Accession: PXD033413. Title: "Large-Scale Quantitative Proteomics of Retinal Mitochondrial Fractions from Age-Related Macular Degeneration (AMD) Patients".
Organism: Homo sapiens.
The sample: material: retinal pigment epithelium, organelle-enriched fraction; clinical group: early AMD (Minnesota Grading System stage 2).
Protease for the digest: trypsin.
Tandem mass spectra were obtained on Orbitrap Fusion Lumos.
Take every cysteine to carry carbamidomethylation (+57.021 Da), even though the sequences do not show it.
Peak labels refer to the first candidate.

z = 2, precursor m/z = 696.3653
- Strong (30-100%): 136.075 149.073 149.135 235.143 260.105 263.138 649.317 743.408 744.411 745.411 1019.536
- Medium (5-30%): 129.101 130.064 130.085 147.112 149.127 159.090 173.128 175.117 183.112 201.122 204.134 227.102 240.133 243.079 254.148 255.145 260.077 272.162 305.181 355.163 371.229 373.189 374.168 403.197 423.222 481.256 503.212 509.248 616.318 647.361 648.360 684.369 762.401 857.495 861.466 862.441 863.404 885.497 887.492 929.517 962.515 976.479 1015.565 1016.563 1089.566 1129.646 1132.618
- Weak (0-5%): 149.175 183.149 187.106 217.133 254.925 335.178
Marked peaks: 147.112: y1; 423.222: y3; 649.317: y5; 762.401: y6; 861.466: y7; 962.515: y8; 1019.536: y9; 1132.618: y10; 260.105: b2; 373.189: b3; 743.408: b7; 129.101: y1-18; 130.085: y1-17; 243.079: b2-17; 371.229: LGTV internal; 374.168: PEF internal; 503.212: PEFE internal
Best hit: MQLGTVLPEFEK - confident, 99%
Elemental formula: C63H102N14O19S
Theoretical neutral mass: 1390.7166 Da
Precursor mass error: -0.4 ppm
Source protein: Solute carrier family 25 member 16 (SLC25A16, P16260)
Protein's organism: Homo sapiens
Order not shown by the fragments: M1-Q2, P8-E9, F10-E11